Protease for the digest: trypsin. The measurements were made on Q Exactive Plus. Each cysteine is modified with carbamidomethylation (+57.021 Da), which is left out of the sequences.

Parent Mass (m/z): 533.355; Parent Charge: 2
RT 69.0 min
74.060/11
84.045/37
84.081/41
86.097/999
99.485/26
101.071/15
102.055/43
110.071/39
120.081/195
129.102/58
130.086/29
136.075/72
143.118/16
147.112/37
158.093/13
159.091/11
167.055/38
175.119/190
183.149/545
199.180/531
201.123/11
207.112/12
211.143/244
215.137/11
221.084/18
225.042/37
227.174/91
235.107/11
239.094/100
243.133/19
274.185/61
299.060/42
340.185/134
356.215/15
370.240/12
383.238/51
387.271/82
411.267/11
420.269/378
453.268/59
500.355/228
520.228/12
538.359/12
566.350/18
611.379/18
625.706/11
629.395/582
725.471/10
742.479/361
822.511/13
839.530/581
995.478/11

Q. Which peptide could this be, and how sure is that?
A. LIPLEILVR
Probability correct: 99%

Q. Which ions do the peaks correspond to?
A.
imm(L/I) 86.10
y5 629.40
y7 839.53
int. IP-CO 183.15
a2 199.18
y7++ 420.27
y6 742.48
int. IP 211.14
y4 500.36
y1 175.12
int. PLE 340.19
b2 227.17
y3 387.27
y2 274.19
int. IPLE 453.27
imm(E) 102.06
imm(E-H2O) 84.05
int. LE 243.13
y5-H2O 611.38
b5 566.35
int. LEI 356.22
y1-NH3 158.09
y7-NH3 822.51
y3-NH3 370.24
a5 538.36
int. LE-CO 215.14
y7-H2O++ 411.27

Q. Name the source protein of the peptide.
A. peptidylprolyl isomerase (PHATRDRAFT_11022, B7FU48), residues 251 to 259.

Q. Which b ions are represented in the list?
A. b2 and b5.